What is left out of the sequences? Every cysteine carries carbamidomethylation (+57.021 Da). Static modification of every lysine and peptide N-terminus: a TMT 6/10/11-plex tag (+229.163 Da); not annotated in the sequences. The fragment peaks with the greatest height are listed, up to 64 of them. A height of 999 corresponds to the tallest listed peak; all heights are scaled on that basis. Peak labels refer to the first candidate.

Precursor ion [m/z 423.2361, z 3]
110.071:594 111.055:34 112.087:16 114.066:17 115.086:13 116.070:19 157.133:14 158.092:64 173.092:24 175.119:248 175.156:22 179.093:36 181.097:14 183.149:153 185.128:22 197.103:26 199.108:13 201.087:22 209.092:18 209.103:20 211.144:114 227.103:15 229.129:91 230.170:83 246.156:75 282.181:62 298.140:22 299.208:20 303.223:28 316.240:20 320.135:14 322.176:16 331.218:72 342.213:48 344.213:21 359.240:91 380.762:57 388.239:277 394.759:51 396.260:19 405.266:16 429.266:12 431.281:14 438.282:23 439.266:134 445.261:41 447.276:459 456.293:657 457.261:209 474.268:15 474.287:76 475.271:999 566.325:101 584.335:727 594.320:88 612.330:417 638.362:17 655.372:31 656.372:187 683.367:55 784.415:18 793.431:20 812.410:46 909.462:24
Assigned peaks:
* 110.07 = imm. H
* 112.09 = imm. R-NH3
* 157.13 = int. LA-CO
* 158.09 = y1-NH3+
* 173.09 = int. AE-CO
* 175.12 = y1+
* 183.15 = int. PL-CO
* 185.13 = int. LA
* 199.11 = int. EP-CO
* 201.09 = int. AE
* 209.09 = int. EP-H2O
* 209.10 = int. HA
* 211.14 = int. PL
* 227.10 = int. EP
* 229.13 = y2-NH3+
* 230.17 = intact tag
* 246.16 = y2+
* 282.18 = int. PLA
* 298.14 = int. AEP
* 303.22 = a1+
* 331.22 = b1+
* 342.21 = y3-NH3+
* 359.24 = y3+
* 388.24 = b2+
* 438.28 = y4-H2O+
* 439.27 = y4-NH3+
* 447.28 = a3+
* 456.29 = y4+
* 457.26 = b3-H2O+
* 475.27 = b3+
* 584.34 = a4+
* 594.32 = b4-H2O+
* 612.33 = b4+
* 638.36 = y6-H2O+
* 655.37 = a5+
* 656.37 = y6+
* 683.37 = b5+
* 784.42 = a6+
* 793.43 = y7+
* 812.41 = b6+
* 909.46 = b7+
Sequence: TGSHAEPLAR
Probability: 99%
Alternatives: nothing close
Modified residues: only the fixed ones | Molecular formula: C51[13C]4H91N16[15N]O17 | Mass error: -1.5 ppm | Intensity explained: 90% | Bonds covered: 9 of 9 | Protein match: Constitutive coactivator of PPAR-gamma-like protein 1 (FAM120A, Q6A0A9) | Location: 483-492 | Precursor neutral mass: 1266.686 Da | Order taken from the database: none

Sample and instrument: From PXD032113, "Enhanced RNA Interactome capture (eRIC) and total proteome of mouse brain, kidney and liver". The sample analysed here came from Mus musculus. Sample conditions: strain: C57BL/6J; genotype: wild type. Protein digestion was performed with trypsin. Instrument | Orbitrap Fusion Lumos.